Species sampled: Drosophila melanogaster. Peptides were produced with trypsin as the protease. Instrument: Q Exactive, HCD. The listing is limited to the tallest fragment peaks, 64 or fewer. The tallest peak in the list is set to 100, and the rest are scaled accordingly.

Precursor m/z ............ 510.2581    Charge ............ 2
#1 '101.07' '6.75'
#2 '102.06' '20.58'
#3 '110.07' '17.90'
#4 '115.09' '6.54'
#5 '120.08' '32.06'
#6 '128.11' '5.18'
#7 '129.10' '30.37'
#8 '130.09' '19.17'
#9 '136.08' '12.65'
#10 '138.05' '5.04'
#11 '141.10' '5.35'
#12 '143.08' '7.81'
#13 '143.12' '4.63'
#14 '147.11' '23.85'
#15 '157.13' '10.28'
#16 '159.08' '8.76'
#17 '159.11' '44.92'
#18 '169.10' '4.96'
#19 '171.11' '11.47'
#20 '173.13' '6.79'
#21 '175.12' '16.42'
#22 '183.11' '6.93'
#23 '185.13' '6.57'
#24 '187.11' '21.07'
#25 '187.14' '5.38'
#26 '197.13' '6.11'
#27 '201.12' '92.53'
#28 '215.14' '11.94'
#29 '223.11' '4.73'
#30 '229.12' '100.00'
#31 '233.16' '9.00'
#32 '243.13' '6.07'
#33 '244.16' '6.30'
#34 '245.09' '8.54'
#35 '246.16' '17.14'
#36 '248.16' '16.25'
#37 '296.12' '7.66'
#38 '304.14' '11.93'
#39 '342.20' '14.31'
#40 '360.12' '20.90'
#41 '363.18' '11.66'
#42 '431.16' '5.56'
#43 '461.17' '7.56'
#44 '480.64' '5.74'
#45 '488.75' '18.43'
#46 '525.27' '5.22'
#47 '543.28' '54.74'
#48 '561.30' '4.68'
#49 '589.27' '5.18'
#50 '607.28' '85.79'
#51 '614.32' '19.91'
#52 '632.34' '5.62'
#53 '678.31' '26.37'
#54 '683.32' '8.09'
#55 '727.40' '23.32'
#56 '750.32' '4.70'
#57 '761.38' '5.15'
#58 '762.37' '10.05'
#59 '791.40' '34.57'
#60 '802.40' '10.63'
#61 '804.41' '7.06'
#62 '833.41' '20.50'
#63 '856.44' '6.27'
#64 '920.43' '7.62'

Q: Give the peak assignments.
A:
  147.11 y1 +K
  248.16 y2 +T
  363.18 y3 +D
  607.28 y5 +PM(ox)
  304.14 y5^2
  678.31 y6 +A
  791.40 y7 +L
  920.43 y8 +E
  229.12 b2 +VE
  342.20 b3 +L
  129.10 y1-H2O
  130.09 y1-NH3
  543.28 y5-CH4SO
  589.27 y5-H2O
  614.32 y6-CH4SO
  727.40 y7-CH4SO
  856.44 y8-CH4SO
  201.12 a2
  141.10 int(AP-CO)
  157.13 int(LA-CO)
  169.10 int(AP)
  185.13 int(LA)
  215.14 int(EL-CO)
  243.13 int(EL)
  245.09 int(PM(ox))
  360.12 int(PM(ox)D)
  431.16 int(APM(ox)D)
  461.17 int(PM(ox)DT)
  102.06 immonium E

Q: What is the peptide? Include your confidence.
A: VELAPM(ox)DTK
Match confidence: high

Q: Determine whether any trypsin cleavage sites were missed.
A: Zero missed sites.